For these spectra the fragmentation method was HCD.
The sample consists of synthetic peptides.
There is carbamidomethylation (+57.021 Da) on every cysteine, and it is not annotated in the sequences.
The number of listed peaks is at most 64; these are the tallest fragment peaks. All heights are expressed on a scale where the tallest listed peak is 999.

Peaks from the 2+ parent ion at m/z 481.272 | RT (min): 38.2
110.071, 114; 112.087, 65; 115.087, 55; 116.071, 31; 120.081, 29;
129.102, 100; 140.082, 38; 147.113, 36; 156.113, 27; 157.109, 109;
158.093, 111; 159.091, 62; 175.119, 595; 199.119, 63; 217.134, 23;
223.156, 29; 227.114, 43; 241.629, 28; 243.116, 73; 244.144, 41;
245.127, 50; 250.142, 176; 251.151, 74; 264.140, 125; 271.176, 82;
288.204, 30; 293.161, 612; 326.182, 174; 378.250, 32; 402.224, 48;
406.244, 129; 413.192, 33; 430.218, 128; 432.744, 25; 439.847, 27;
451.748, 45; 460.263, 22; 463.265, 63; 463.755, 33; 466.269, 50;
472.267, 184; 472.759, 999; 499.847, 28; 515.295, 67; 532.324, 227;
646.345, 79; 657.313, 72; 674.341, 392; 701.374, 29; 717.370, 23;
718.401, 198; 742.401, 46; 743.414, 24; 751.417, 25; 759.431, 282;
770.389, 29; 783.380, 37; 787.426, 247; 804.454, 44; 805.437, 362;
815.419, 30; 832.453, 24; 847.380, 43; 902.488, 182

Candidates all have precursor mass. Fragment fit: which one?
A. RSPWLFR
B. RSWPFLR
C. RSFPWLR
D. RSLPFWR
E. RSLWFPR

RSWPFLR, candidate B. Counting the matched b and y ions gives 6 for A, 10 for B, 7 for C, 5 for D and 5 for E.

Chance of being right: 99%
Ions assigned: Imm-R-17 (112.09); Imm-F (120.08); y1-18 (157.11); y1-17 (158.09); Imm-W (159.09); y1 (175.12); internal PF-28 (217.13); b2-17 (227.11); b2 (244.14); internal PF (245.13); b4^2 (264.14); y2-17 (271.18); y2 (288.20); a3 (402.22); b3-17 (413.19); b3 (430.22); prec-18^2 (472.27); prec-17^2 (472.76); y4-17 (515.30); y4 (532.32); a5 (646.35); b5-17 (657.31); b5 (674.34); y5-17 (701.37); y5 (718.40); a6 (759.43); b6 (787.43); y6 (805.44)